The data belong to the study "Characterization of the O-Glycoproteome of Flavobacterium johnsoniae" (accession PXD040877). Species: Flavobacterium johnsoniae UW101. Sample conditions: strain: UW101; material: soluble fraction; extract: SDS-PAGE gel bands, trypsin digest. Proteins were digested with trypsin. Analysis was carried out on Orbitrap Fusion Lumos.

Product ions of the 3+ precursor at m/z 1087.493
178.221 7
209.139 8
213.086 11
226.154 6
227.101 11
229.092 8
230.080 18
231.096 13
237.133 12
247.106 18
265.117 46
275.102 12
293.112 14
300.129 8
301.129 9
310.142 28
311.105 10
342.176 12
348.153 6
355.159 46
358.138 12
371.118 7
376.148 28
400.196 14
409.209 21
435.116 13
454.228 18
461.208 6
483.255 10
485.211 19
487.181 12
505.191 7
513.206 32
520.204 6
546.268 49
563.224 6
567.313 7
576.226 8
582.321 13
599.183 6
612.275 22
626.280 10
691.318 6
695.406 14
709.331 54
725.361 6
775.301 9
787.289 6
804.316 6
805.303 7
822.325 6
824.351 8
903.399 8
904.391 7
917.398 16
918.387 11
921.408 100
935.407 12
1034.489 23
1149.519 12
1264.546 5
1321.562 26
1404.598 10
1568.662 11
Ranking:
1. EYTEANNIKPEQVLYM[Oxidation]GDDIPDYHVM[Dioxidation]K (90%)
Modified residues: oxidation on M16 and dioxidation on M26
Theoretical neutral mass: 3259.4689 Da
Bonds covered: 13 of 26
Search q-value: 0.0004
Protein match: 3-deoxy-D-manno-octulosonate 8-phosphate phosphatase, YrbI family (Fjoh_2953, A5FFP2)
Taxon: Flavobacterium johnsoniae
Measured neutral mass: 3259.457 Da
Residues whose order the peaks leave open: E1-Y2, T3-N7, K9-M16, M26-K27
What each peak is: 209.139 HV-CO internal | 213.086 PD internal | 226.154 KP internal | 227.101 PE internal | 229.092 NN internal | 231.096 TE internal | 237.133 HV internal | 265.117 a2+ | 275.102 b2-H2O+ | 293.112 b2+ | 300.129 ANN internal | 301.129 YH internal | 310.142 y2+ | 311.105 YM[Oxidation] internal | 342.176 NNI internal | 355.159 PEQ internal | 376.148 b3-H2O+ | 400.196 YHV internal | 409.209 y3+ | 435.116 M[Oxidation]GDD internal | 454.228 PEQV internal | 461.208 y7++ | 483.255 KPEQ internal | 505.191 b4-H2O+ | 513.206 PDYH internal | 546.268 y4+ | 563.224 YHVM[Dioxidation] internal | 567.313 PEQVL internal | 576.226 b5-H2O+ | 612.275 PDYHV internal | 709.331 y5+ | 775.301 PDYHVM[Dioxidation] internal | 804.316 b7-H2O+ | 805.303 b7-NH3+ | 822.325 b7+ | 824.351 y6+ | 903.399 y7-H2O+ | 904.391 y7-NH3+ | 917.398 b8-H2O+ | 918.387 b8-NH3+ | 921.408 y7+ | 935.407 b8+ | 1034.489 y8+ | 1149.519 y9+ | 1264.546 y10+ | 1321.562 y11+ | 1404.598 y12-CH4SO+